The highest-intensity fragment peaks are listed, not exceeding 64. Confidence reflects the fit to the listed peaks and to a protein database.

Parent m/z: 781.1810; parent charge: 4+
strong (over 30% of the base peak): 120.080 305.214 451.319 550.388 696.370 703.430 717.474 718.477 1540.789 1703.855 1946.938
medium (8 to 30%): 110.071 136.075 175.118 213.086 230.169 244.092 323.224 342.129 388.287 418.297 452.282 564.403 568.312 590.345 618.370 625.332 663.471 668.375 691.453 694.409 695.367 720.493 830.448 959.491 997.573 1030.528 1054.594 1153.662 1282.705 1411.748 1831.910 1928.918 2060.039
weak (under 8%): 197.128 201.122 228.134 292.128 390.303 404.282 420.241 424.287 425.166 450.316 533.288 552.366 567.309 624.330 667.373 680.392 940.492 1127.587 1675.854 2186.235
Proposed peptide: [TMTpro]-ILQNSHGVEEEYQDLASALGLVK[TMTpro]
Estimated probability: 99%
Other possibilities: none in contention
Modifications: a TMTpro tag on the N-terminus and a TMTpro tag on K23
Mass error: -0.1 ppm
Explained intensity: 51%
Bonds covered: 15 of 22
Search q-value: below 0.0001
Residues the ladder does not order: L2-H6, A16-L19
Fragment matches: 1946.938 b14 | 451.319 y1 | 1540.789 b11 | 1703.855 b12 | 550.388 y2 | 305.214 tag ion | 1411.748 b10 | 136.075 imm Y | 720.493 y4 | 418.297 b1 | 1282.705 b9 | 1928.918 b14-H2O | 1153.662 b8 | 1831.910 b13 | 997.573 b6 | 2060.039 b15 | 110.071 imm H | 244.092 int QD | 1054.594 b7 | 663.471 y3 | 1675.854 a12 | 390.303 a1 | 292.128 int YQ

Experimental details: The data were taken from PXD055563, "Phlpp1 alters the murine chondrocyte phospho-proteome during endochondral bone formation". Species of origin: Mus musculus. Recorded for this sample: material: chondrocytes; extract: total protein (unenriched); fraction: 09. The peptides result from digestion with trypsin. The instrument was Orbitrap Fusion Lumos.